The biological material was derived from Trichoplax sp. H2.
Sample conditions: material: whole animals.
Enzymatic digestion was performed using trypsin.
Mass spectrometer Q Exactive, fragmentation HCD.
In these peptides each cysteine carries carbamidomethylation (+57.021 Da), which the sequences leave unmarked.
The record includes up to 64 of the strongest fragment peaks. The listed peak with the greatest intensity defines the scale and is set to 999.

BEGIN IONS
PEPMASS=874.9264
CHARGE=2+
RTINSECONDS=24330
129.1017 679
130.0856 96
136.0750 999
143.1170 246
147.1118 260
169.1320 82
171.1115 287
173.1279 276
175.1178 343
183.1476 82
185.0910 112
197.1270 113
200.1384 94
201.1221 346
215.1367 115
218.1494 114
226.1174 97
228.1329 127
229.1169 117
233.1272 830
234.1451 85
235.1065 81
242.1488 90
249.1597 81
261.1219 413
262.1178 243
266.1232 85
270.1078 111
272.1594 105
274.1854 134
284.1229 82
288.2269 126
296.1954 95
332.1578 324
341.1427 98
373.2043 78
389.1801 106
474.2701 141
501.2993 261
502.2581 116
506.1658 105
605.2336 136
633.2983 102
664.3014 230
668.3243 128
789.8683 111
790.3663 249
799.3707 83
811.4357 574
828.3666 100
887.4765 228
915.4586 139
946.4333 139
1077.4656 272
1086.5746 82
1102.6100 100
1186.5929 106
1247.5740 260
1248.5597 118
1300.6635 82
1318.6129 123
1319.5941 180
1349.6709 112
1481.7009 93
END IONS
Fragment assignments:
147.11,y_1
234.15,y_2
668.32,y_6
799.37,y_7
946.43,y_8
1077.47,y_9
1247.57,y_11
1318.61,y_12
1481.70,y_13
789.87,y_14²⁺
171.11,b_2
502.26,b_5
129.10,y_1-H2O
130.09,y_1-NH3
143.12,a_2
474.27,a_5
242.15,internal AGL
332.16,internal APY
389.18,internal PYAG
136.08,Y immonium
Top candidate: VAPYAGLMFMSFEASK (0.99)
Intensity explained: 38% | Backbone bonds with an ion: 10 of 15 | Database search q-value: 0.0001 | Precursor neutral mass: 1747.838 Da | Order taken from the database: V1-A2, G6-L7, S11-A14